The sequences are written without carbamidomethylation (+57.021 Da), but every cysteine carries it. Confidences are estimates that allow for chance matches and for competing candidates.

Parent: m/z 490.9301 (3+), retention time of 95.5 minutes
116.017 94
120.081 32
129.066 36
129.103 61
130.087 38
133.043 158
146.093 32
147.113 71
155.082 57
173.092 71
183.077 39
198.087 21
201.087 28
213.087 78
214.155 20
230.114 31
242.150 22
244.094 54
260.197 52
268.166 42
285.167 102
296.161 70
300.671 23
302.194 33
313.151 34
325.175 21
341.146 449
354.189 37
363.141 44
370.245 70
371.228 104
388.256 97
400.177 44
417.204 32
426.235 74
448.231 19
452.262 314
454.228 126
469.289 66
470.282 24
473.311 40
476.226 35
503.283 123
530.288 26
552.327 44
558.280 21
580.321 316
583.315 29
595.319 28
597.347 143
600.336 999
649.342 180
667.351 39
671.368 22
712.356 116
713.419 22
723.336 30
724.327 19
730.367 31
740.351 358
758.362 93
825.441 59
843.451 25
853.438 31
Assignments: {"147.11": "y1+", "260.20": "y2+", "388.26": "y3+", "503.28": "y4+", "600.34": "y5+", "300.67": "y5++", "713.42": "y6+", "671.37": "y11++", "201.09": "b2+", "758.36": "b6+", "129.10": "y1-H2O+", "130.09": "y1-NH3+", "370.25": "y3-H2O+", "371.23": "y3-NH3+", "583.32": "y5-NH3+", "183.08": "b2-H2O+", "296.16": "b3-H2O+", "452.26": "b4-H2O+", "580.32": "b5-H2O+", "740.35": "b6-H2O+", "853.44": "b7-H2O+", "173.09": "a2+", "730.37": "a6+", "213.09": "int(PD)", "214.16": "int(QL-CO)", "242.15": "int(QL)", "244.09": "int(DQ)", "285.17": "int(RQ)", "341.15": "int(PDQ)", "454.23": "int(LPDQ)", "469.29": "int(ALRQ)", "558.28": "int(LRQC)", "133.04": "imm C(cam)"}
Best hit: EALRQCLPDQLK
Probability correct: 0.99
Calculated mass: 1469.7660 Da
Error: +1.6 ppm
Intensity explained: 74%
Organism: Homo sapiens
Precursor neutral mass: 1469.768 Da
Stretches of unproven order: L3-C6

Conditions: The sample analysed here came from Homo sapiens. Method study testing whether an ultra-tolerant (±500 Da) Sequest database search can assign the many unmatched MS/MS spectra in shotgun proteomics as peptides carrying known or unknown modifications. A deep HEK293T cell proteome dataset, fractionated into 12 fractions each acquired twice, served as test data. Digestion: trypsin. Fragmentation used: HCD.